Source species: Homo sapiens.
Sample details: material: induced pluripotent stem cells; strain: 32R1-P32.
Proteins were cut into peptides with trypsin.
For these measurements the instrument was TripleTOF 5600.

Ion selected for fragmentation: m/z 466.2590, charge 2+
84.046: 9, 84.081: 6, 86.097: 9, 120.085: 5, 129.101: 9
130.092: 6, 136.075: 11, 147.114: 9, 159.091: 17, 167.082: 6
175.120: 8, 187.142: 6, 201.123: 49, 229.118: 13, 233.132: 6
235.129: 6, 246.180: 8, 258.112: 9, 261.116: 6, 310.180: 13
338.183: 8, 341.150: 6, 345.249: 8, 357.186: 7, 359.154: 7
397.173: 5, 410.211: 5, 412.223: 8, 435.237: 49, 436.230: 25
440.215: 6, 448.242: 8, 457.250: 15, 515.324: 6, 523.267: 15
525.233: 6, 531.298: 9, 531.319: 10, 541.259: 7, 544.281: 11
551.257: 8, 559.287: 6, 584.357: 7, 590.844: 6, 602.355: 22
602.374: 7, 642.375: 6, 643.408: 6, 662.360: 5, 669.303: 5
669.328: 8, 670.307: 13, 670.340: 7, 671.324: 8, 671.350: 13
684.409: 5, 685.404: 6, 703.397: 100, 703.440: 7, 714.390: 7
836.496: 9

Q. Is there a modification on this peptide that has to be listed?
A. No.

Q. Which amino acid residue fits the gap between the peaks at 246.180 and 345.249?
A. For a gap of 99.069, the match is valine (V), with residue mass 99.068.

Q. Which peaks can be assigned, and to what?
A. 147.114 (y1); 246.180 (y2); 345.249 (y3); 531.319 (y5); 602.355 (y6); 703.397 (y7); 229.118 (b2); 129.101 (y1-H2O); 201.123 (a2); 457.250 (parent-H2O^2); 359.154 (int(TAAD)); 84.081 (Imm-K-NH3); 86.097 (Imm-L/I)

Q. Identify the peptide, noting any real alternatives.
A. DLTAADVVK
Confidence: 99%

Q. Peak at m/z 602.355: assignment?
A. The peak at m/z 602.355 is y6: the last 6 residues (AADVVK), charge 1+.